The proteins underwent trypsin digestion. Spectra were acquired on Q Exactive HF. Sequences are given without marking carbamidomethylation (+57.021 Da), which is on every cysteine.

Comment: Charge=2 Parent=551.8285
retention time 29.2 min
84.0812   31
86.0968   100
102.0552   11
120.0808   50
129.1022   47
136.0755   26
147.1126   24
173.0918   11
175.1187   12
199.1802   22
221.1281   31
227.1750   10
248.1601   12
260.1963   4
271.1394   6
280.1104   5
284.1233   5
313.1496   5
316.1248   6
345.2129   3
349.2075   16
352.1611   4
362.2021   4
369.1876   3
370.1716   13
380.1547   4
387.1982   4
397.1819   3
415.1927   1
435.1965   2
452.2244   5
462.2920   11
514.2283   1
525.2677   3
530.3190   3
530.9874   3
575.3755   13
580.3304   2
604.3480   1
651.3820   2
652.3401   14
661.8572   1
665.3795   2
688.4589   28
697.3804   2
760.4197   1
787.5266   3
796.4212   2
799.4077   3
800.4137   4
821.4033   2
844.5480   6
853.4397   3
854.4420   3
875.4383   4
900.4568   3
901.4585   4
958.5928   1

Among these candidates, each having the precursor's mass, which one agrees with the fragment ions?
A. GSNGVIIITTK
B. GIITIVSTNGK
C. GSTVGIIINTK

A - GSNGVIIITTK.

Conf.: almost certain, 99%
Peak identities: 84.0812 imm. K-17; 86.0968 imm. L/I; 129.1022 y1-18; 147.1126 y1; 248.1601 y2; 271.1394 internal NGV; 316.1248 b4; 349.2075 y3; 387.1982 a5; 397.1819 b5-18; 415.1927 b5; 462.2920 y4; 575.3755 y5; 688.4589 y6; 787.5266 y7; 844.5480 y8; 958.5928 y9